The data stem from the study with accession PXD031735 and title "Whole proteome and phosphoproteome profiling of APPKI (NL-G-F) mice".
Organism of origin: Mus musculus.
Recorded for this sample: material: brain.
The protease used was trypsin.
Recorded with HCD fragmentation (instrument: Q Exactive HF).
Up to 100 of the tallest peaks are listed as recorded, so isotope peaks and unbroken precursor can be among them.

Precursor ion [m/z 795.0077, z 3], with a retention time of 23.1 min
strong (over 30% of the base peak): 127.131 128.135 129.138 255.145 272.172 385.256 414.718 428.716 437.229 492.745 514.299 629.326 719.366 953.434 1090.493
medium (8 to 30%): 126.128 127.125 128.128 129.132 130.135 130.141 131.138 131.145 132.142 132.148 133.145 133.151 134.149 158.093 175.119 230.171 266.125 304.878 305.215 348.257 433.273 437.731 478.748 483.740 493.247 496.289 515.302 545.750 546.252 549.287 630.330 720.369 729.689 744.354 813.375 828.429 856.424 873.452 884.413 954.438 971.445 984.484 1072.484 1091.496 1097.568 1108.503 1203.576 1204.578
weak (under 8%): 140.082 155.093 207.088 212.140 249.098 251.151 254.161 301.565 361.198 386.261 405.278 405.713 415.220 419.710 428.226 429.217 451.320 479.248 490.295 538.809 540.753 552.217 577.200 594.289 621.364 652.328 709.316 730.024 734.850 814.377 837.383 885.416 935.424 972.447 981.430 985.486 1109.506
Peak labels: 126.128 is reporter, 127.125 is reporter, 127.131 is reporter, 128.128 is reporter, 128.135 is reporter, 129.132 is reporter, 129.138 is reporter, 130.135 is reporter, 130.141 is reporter, 131.138 is reporter, 131.145 is reporter, 132.142 is reporter, 132.148 is reporter, 133.145 is reporter, 133.151 is reporter, 134.149 is reporter, 158.093 is y1-NH3+, 175.119 is y1+, 251.151 is internal IH, 254.161 is y2-H2O+, 255.145 is y2-NH3+, 266.125 is internal HQ, 272.172 is y2+, 305.215 is intact tag, 385.256 is y3+, 386.261 is y3+ M+1, 405.278 is a1+, 419.710 is b6-H2O++, 428.716 is b6++, 429.217 is b6++ M+1, 433.273 is b1+, 483.740 is b7-H2O++, 490.295 is b2+, 492.745 is b7++, 493.247 is b7++ M+1, 496.289 is y4-H2O+, 514.299 is y4+, 515.302 is y4+ M+1, 549.287 is b8++, 629.326 is y5+, 630.330 is y5+ M+1, 652.328 is b10-H3PO4++, 719.366 is b5+, 720.369 is b5+ M+1, 744.354 is y6+, 813.375 is y7-H3PO4+, 814.377 is y7-H3PO4+ M+1, 828.429 is a6+, 856.424 is b6+, 884.413 is y8-H3PO4+, 885.416 is y8-H3PO4+ M+1, 984.484 is b7+, 985.486 is b7+ M+1, 1097.568 is b8+
Peptide call: (tmtpro)-QGGGDHQIHS(ph)AS(ph)DDEIPR
P(correct): 99%
Modified residues: a TMTpro tag on the N-terminus, phosphorylation on S10 and phosphorylation on S12 | Monoisotopic mass: 2381.9963 Da | Error: +2.1 ppm | Backbone bonds with an ion: 12 of 17 | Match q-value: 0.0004 | Observed mass: 2382.001 Da | Order not shown by the fragments: G3-D5, H9-S12